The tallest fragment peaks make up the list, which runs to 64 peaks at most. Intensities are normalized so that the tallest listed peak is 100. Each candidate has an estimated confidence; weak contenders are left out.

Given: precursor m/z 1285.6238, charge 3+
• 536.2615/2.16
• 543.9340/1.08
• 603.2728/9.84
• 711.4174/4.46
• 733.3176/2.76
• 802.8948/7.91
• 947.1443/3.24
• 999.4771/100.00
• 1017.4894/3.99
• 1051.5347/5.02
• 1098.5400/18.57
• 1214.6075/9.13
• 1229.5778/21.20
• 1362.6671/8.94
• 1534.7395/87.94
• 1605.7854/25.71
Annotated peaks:
999.4771,y9
1534.7395,y14
1605.7854,y15
1229.5778,y11
1098.5400,y10
603.2728,y5
1214.6075,b10
802.8948,b13(2+)
1051.5347,b9
711.4174,b6
536.2615,int PAHMV
Sequence: LVLDRNPENYFQDVEQAAFAPAHMVPGIEPSEDR
Match confidence: 90%
Alternative assignments: none
PTMs: none
Formula: C170H256N46O55S
Calculated monoisotopic mass: 3853.8370 Da
Error: +3.3 ppm
Source protein: Peroxisomal catalase (Q9XZD5)

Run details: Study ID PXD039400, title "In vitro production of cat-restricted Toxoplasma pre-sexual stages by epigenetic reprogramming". The study covers Homo sapiens and Toxoplasma gondii RH. The sample: strain: RH AP2XII-1 mAID / AP2XI-2 mAID; material: infected human foreskin fibroblast cells; genotype: AP2XII-1 and AP2XI-2 conditional double knockdown (auxin-inducible degron); treatment: indole-3-acetic acid (AP2 depletion); time: 48 h; medium: DMEM with 10% fetal bovine serum. Proteins were subjected to digestion with trypsin. For these measurements the instrument was Q Exactive HF.